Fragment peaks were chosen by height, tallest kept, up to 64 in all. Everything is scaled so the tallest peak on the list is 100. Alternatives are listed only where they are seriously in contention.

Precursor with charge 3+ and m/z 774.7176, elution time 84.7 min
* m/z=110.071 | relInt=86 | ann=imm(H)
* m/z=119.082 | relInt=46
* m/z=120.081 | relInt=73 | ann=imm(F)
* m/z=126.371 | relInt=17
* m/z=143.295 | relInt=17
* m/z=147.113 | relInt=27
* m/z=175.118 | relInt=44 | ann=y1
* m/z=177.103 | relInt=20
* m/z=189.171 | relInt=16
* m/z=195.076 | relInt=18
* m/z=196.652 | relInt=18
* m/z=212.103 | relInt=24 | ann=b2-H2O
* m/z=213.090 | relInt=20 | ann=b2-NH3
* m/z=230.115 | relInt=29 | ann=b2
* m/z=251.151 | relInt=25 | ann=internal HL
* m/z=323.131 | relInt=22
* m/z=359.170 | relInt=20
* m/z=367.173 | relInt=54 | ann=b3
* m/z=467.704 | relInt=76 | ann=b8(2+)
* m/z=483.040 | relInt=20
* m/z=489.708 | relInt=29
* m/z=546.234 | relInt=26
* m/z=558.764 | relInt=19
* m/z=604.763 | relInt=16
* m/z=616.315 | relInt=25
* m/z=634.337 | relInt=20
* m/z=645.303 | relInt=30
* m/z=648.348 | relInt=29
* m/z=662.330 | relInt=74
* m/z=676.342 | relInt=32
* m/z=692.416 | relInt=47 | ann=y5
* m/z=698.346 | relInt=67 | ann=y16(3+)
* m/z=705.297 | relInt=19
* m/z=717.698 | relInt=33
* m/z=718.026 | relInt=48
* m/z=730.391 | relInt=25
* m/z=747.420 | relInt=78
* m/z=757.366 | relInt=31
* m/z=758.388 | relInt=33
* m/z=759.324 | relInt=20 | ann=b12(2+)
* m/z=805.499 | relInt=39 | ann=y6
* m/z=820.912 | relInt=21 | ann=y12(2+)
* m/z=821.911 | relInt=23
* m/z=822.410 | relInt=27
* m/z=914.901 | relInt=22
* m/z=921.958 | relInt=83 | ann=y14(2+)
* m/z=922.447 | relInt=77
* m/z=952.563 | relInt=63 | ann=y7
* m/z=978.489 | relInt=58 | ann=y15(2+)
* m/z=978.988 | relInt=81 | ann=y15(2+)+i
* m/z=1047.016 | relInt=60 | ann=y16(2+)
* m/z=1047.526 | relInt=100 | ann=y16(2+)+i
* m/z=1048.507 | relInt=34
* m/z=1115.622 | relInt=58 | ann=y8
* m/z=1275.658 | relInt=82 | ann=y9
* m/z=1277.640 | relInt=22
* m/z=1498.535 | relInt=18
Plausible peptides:
- TQHLSN(+0.98)DHIC(+57.02)YFLYQILR | 95%
Modifications: deamidation on N6 and carbamidomethylation on C10 | Mass error: +2.0 ppm | Share of listed intensity explained: 54% | Cleavages seen: 11 of 17 | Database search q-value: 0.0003 | Observed mass: 2321.131 Da | Order not fixed by the main ion series: T1-Q2, S5-N6, D7-H8, Y14-L17

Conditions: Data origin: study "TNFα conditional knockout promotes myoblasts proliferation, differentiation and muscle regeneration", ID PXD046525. Source organism: Mus musculus. The sample: material: primary myoblasts; genotype: floxed control (Tnf flox); time: 2 days differentiation; extract: nuclear protein fraction. The digest was prepared with trypsin. Peptides were fragmented with HCD and the spectra were recorded on Orbitrap Exploris 480.